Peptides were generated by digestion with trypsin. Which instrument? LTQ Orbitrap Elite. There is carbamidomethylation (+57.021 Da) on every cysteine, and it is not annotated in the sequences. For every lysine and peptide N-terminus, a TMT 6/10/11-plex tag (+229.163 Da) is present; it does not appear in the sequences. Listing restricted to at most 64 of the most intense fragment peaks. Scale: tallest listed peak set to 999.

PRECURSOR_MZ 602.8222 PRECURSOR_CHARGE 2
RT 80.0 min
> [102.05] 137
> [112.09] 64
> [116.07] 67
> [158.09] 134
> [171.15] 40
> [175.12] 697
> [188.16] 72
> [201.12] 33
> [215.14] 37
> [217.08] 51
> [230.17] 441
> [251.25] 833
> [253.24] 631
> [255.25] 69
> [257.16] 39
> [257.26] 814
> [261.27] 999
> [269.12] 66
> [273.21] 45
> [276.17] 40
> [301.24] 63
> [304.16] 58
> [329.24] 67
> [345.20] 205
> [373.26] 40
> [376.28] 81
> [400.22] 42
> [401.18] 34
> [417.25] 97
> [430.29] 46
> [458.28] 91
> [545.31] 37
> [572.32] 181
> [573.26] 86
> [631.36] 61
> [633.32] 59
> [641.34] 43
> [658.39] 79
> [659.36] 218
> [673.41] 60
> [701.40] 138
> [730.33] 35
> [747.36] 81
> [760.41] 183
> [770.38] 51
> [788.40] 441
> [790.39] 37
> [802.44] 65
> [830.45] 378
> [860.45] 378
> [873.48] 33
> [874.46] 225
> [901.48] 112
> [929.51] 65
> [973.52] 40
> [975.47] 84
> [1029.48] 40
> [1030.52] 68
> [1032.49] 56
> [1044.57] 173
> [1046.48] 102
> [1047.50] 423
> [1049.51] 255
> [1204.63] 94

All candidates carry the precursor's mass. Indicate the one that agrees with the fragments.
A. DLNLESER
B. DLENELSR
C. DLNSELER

Choice C (DLNSELER). The b and y ion matches total 10 for A, 6 for B and 13 for C.

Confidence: 99%
Interpreted peaks: immonium E at 102.05 | immonium R-NH3 at 112.09 | y1-NH3 at 158.09 | y1 at 175.12 | whole tag at 230.17 | y2 at 304.16 | b1 at 345.20 | y3-NH3 at 400.22 | y3 at 417.25 | a2 at 430.29 | b2 at 458.28 | b3 at 572.32 | a4 at 631.36 | y5 at 633.32 | b4-H2O at 641.34 | b4 at 659.36 | y6-NH3 at 730.33 | y6 at 747.36 | a5 at 760.41 | b5-H2O at 770.38 | b5 at 788.40 | y7 at 860.45 | a6 at 873.48 | b6 at 901.48 | b7 at 1030.52 | p at 1204.63